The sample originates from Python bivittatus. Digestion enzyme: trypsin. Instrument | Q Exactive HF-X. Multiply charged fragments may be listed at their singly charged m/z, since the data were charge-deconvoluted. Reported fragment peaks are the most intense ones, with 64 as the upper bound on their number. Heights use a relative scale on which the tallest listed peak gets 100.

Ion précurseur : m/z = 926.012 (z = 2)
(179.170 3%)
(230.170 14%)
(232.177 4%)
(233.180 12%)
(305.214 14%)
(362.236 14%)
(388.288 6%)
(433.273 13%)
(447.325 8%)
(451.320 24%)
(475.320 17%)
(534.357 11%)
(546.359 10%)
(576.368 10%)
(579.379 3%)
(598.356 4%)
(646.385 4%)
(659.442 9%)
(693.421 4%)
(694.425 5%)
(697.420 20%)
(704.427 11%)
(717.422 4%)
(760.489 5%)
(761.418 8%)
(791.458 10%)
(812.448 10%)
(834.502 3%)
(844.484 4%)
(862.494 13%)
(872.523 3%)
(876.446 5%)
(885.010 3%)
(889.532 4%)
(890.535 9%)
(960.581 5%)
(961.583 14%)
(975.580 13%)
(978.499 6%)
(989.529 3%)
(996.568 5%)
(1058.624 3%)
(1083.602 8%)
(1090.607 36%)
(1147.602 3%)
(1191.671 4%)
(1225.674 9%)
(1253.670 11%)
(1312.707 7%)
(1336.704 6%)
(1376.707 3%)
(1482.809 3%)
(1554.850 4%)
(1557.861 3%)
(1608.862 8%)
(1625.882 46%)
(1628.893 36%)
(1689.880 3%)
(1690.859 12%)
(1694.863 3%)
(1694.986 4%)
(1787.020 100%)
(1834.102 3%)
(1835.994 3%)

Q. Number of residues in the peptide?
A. It has 11 residues.

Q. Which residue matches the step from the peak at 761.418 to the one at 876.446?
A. Taking the difference yields 115.028, in agreement with aspartate (D), residue mass 115.027.

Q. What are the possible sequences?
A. (tmtpro)-GITQSALDYM(ox)K(tmtpro)
Est. probability: 99%
Other possibilities: none

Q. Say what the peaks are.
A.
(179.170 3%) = unassigned
(230.170 14%) = unassigned
(232.177 4%) = unassigned
(233.180 12%) = unassigned
(305.214 14%) = whole tag
(362.236 14%) = b1
(388.288 6%) = unassigned
(433.273 13%) = unassigned
(447.325 8%) = a2
(451.320 24%) = y1
(475.320 17%) = b2
(534.357 11%) = y2-CH4SO
(546.359 10%) = unassigned
(576.368 10%) = b3
(579.379 3%) = unassigned
(598.356 4%) = y2
(646.385 4%) = unassigned
(659.442 9%) = unassigned
(693.421 4%) = unassigned
(694.425 5%) = unassigned
(697.420 20%) = y3-CH4SO
(704.427 11%) = b4
(717.422 4%) = unassigned
(760.489 5%) = unassigned
(761.418 8%) = y3
(791.458 10%) = b5
(812.448 10%) = y4-CH4SO
(834.502 3%) = a6
(844.484 4%) = b6-H2O
(862.494 13%) = b6
(872.523 3%) = unassigned
(876.446 5%) = y4
(885.010 3%) = unassigned
(889.532 4%) = unassigned
(890.535 9%) = unassigned
(960.581 5%) = unassigned
(961.583 14%) = unassigned
(975.580 13%) = b7
(978.499 6%) = unassigned
(989.529 3%) = y5
(996.568 5%) = y6-CH4SO
(1058.624 3%) = unassigned
(1083.602 8%) = y7-CH4SO
(1090.607 36%) = b8
(1147.602 3%) = y7
(1191.671 4%) = unassigned
(1225.674 9%) = a9
(1253.670 11%) = b9
(1312.707 7%) = y9-CH4SO
(1336.704 6%) = b10-CH4SO
(1376.707 3%) = y9
(1482.809 3%) = unassigned
(1554.850 4%) = unassigned
(1557.861 3%) = unassigned
(1608.862 8%) = unassigned
(1625.882 46%) = unassigned
(1628.893 36%) = unassigned
(1689.880 3%) = unassigned
(1690.859 12%) = unassigned
(1694.863 3%) = unassigned
(1694.986 4%) = unassigned
(1787.020 100%) = unassigned
(1834.102 3%) = unassigned
(1835.994 3%) = unassigned

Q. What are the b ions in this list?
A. b1, b2, b3, b4, b5, b6, b7, b8 and b9.

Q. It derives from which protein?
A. E3 ubiquitin-protein ligase UBR4 (UBR4, A0A9F5IM08), residues 4540 to 4550.